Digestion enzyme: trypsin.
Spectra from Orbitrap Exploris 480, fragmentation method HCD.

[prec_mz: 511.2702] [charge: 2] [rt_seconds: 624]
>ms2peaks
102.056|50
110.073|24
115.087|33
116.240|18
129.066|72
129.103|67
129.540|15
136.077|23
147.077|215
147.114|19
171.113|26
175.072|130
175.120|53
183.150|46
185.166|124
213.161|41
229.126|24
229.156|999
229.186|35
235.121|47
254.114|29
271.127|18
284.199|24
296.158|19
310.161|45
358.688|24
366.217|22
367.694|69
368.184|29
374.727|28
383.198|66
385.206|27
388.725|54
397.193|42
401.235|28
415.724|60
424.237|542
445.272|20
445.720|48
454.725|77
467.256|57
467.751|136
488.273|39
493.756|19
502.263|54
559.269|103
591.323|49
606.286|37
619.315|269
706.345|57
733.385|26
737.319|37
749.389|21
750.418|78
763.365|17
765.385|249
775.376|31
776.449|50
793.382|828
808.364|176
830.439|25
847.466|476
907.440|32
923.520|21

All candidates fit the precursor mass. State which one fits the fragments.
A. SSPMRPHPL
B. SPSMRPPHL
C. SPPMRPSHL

Choice A (SSPMRPHPL).

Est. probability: 0.99
Marked peaks: imm(H) at 110.073, a2 at 147.077, b2 at 175.072, y2 at 229.156, internal-PH at 235.121, b3-H2O at 254.114, y3 at 366.217, internal-PMR at 385.206, b7++ at 397.193, y7-NH3++ at 415.724, y7++ at 424.237, b8++ at 445.720, y8++ at 467.751, internal-RPHP at 488.273, p-H2O++ at 502.263, b5 at 559.269, internal-PMRPH at 619.315, y6-NH3 at 733.385, y6 at 750.418, a7 at 765.385, b7-H2O at 775.376, b7 at 793.382, y7-NH3 at 830.439, y7 at 847.466